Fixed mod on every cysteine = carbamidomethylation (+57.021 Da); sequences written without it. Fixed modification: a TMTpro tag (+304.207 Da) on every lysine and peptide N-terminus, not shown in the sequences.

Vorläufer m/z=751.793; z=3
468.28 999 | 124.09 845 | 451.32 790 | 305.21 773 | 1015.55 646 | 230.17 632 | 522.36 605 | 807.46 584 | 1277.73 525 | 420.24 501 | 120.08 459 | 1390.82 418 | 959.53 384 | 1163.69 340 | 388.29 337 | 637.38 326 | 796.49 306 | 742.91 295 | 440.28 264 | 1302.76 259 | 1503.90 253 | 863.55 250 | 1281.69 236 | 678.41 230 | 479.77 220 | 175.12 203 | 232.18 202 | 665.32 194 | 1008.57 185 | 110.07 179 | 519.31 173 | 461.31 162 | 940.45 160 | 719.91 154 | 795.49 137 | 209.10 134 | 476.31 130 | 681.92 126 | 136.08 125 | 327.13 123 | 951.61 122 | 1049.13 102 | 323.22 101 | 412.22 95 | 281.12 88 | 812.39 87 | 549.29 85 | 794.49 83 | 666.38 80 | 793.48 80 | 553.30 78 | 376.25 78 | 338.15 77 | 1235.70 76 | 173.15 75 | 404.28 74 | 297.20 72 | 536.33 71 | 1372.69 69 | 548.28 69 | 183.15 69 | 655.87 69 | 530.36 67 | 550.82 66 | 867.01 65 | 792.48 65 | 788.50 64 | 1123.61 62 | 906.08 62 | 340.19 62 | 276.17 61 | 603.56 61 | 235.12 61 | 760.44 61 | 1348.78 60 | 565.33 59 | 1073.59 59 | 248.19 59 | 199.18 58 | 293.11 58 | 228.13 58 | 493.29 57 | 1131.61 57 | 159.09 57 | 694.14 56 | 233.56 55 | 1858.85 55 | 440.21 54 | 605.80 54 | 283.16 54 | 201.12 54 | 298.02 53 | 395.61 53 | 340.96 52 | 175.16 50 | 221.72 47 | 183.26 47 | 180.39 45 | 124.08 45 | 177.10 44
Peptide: DVKPDNLLLDAK 99%
PTMs: only the fixed ones
Theoretical neutral mass: 2252.3562 Da
Explained intensity: 33%
Bonds covered: 10 of 11
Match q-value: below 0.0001
Protein: Serine/threonine-protein kinase 38-like (Stk38l, Q7TSE6)
Position in protein: 213-224
Organism: Mus musculus
Neutral mass: 2252.357 Da
Residues the ladder does not order: P4-D5
Identified fragments: 451.32 (y1 +K), 522.36 (y2 +A), 637.38 (y3 +D), 863.55 (y5 +LL), 1302.76 (y9), 420.24 (b1 +D), 519.31 (b2 +V), 951.61 (b3 +K), 476.31 (b3++), 1163.69 (b5 +PD), 1277.73 (b6 +N), 1390.82 (b7 +L), 1503.90 (b8 +L), 327.13 (internal PDN), 440.21 (internal PDNL), 553.30 (internal PDNLL), 666.38 (internal PDNLLL), 305.21 (intact tag)

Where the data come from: Sample organism: Mus musculus. Enzymatic digestion was performed using trypsin. Acquired on Orbitrap Fusion Lumos.